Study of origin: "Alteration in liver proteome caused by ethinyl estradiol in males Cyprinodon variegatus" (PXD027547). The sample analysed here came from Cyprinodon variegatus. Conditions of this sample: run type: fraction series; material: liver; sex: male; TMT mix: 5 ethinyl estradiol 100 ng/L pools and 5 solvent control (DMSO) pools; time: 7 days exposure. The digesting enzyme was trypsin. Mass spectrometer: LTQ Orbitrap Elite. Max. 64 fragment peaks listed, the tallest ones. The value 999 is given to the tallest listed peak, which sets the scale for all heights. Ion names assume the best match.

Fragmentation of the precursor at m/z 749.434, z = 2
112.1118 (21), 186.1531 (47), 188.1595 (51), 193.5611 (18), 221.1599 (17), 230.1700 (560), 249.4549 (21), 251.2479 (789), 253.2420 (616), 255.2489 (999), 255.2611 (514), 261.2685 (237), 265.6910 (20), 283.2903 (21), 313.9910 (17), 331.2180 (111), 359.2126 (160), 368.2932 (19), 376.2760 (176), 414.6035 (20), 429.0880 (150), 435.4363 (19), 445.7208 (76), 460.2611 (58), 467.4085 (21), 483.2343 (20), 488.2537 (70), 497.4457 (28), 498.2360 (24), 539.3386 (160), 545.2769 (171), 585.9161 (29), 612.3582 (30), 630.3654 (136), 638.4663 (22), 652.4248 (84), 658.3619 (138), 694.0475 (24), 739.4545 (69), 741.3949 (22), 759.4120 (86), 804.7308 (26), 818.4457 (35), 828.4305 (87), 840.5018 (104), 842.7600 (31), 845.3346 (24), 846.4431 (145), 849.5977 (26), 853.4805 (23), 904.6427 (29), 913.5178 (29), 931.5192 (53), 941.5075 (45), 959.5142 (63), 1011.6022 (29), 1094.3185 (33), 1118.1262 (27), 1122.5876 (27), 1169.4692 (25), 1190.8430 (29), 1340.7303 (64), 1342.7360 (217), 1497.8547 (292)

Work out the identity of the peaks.
y1 +K(tmt) 376.2760
y2 +Y 539.3386
y3 +L 652.4248
y4 +S 739.4545
y5 +T 840.5018
b1 +(tmt)-E 359.2126
b2 +E 488.2537
b3 +G 545.2769
b4 +I 658.3619
b5 +T 759.4120
b6 +S 846.4431
b8 +LY 1122.5876
b5-H2O 741.3949
b6-H2O 828.4305
b7-H2O 941.5075
a1 331.2180
a2 460.2611
a4 630.3654
a6 818.4457
prec 1497.8547
cleaved tag 230.1700

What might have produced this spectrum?
(tmt)-EEGITSLYK(tmt), probability 99%